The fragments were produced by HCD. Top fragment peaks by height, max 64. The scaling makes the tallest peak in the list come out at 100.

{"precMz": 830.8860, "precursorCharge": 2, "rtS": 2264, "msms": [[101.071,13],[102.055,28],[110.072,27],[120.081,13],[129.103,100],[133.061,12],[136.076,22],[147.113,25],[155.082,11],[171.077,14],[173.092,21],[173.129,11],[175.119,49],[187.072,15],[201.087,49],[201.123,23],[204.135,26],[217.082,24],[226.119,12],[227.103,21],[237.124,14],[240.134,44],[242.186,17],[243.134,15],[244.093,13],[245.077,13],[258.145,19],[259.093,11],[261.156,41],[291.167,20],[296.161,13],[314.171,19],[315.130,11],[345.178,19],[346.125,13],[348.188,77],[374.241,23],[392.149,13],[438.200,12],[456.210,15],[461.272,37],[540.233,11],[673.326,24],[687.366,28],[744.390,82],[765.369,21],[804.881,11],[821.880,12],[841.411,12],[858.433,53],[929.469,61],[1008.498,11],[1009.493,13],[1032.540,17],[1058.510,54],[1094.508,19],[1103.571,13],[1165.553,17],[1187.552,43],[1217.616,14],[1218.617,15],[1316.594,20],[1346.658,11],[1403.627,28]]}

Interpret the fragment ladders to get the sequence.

Precursor neutral mass is 1659.757 Da (m/z 830.8860, charge state 2+).

Start at 19.018 (water plus a proton) and follow the y series from the C-terminus:
y1 147.113: +128.095 = K
y2 204.135: +57.022 = G
y3 291.167: +87.032 = S
y4 348.188: +57.021 = G
y5 461.272: +113.084 = L/I
y7 687.366: +226.094 = perhaps E + P (order unknown)
y8 744.390: +57.024 = G
y9 858.433: +114.043 = N
y10 929.469: +71.036 = A
y11 1058.510: +129.041 = E
y12 1187.552: +129.042 = E
y13 1316.594: +129.042 = E
y14 1403.627: +87.033 = S
From the final y ion to the full peptide (MH+): 257.14 = perhaps E + K, or R + T (order unknown)

We read the b series from the N-terminus, starting from a proton (1.007):
b ion 258.145: +257.138 = perhaps E + K, or R + T (order unknown)
b ion 345.178: +87.033 = S

That gives [257.138 Da]SEEEANG[226.094 Da]LGSGK; these steps do not settle the rest. Leu and Ile weigh the same, so both are written L.

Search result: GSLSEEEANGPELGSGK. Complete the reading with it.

257.138 Da is GSL, whose residues add up to 257.138.
226.094 Da is PE, whose residues add up to 226.095.
The whole peptide comes to 1659.759 Da, against 1659.757 measured.

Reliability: 99%
Matched peaks:
imm E	102.06
y1-H2O	129.10
y1	147.11
int. GP	155.08
int. SL-CO	173.13
int. SL	201.12
y2	204.14
int. SE	217.08
int. PE	227.10
b3-H2O	240.13
int. EL	243.13
b3	258.15
int. EE	259.09
y3	291.17
int. EAN	315.13
b4	345.18
int. SEE	346.13
y4	348.19
b5-H2O	456.21
y5	461.27
y7	687.37
y8	744.39
precursor-H2O++	821.88
y9-NH3	841.41
y9	858.43
y10	929.47
y11	1058.51
y12	1187.55
y13	1316.59
y14	1403.63
Looks chimeric with: EALENANTNTEVLKN/2 at m/z 830.41, with y1 133.06, b2 201.09, y2 261.16, b3 314.17, y3 374.24, y9 1032.54, y10 1103.57, y11 1217.62, y12 1346.66